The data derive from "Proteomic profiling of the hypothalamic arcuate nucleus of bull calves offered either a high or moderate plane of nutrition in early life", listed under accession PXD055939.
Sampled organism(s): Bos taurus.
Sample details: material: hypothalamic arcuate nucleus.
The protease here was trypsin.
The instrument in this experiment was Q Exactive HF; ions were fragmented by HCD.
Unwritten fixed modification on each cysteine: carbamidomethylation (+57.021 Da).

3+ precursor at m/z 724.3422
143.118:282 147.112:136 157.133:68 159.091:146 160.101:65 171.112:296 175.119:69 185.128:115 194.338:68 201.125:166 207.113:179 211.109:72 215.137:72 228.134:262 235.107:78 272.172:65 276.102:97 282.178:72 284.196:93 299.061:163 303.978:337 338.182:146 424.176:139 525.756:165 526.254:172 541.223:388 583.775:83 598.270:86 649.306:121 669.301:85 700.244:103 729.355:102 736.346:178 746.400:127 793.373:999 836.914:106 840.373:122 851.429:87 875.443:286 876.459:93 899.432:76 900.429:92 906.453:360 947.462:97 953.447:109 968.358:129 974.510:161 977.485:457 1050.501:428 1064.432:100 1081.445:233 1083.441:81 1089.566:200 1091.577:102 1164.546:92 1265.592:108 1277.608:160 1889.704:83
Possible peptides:
1. SFCSM(ox)AGPNLIAIGSSESAQK - 99%
Calculated monoisotopic mass: 2170.0035 Da
Share of listed intensity explained: 34%
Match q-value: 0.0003
Species: Bos taurus
Measured neutral mass: 2170.005 Da
Order not shown by the fragments: S1-F2, C3-A6, G7-N9, S16-Q20
Peaks accounted for: 147.112: y1, 207.113: a2, 235.107: b2, 276.102: internal M(ox)AG, 649.306: y6, 700.244: b6, 736.346: y7, 793.373: y8, 836.914: y17-NH3(2+), 906.453: y9, 968.358: b9, 977.485: y10, 1064.432: b10-NH3, 1081.445: b10
Probably co-isolated: AVLNPLCQVDYR (2+), giving 171.112: b2, 175.119: y1, 284.196: b3, 338.182: y2, 953.447: y7, 1050.501: y8, 1164.546: y9